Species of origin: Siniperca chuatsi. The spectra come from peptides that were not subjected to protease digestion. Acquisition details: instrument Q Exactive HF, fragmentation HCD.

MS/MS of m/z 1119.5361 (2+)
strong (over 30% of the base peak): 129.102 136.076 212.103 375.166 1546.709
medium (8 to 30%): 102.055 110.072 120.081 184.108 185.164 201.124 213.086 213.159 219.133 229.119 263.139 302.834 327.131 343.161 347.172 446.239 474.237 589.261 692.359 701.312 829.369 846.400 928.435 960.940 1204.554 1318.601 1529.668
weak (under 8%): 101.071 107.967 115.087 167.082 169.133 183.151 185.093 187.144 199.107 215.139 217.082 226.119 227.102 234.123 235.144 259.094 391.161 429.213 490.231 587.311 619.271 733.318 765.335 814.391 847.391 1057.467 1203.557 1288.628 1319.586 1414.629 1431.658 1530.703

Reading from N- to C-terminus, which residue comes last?
Serine [S].

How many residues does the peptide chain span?
It contains 20 residues.

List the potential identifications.
- DLNFENLKGGDDLDPNYVLS [confident, 99%]

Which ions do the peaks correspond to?
- imm(E), 102.055
- imm(F), 120.081
- imm(Y), 136.076
- a2, 201.124
- y2, 219.133
- b2, 229.119
- DPN internal, 327.131
- b3, 343.161
- PNY internal, 375.166
- NFE internal, 391.161
- PNYV internal, 474.237
- b4, 490.231
- b5, 619.271
- y6, 692.359
- b6, 733.318
- b14-17(2+), 765.335
- b7-17, 829.369
- b7, 846.400
- b17(2+), 960.940
- b11, 1203.557
- b11 iso1, 1204.554
- b12, 1318.601
- b13-17, 1414.629
- b13, 1431.658
- b14-17, 1529.668
- b14, 1546.709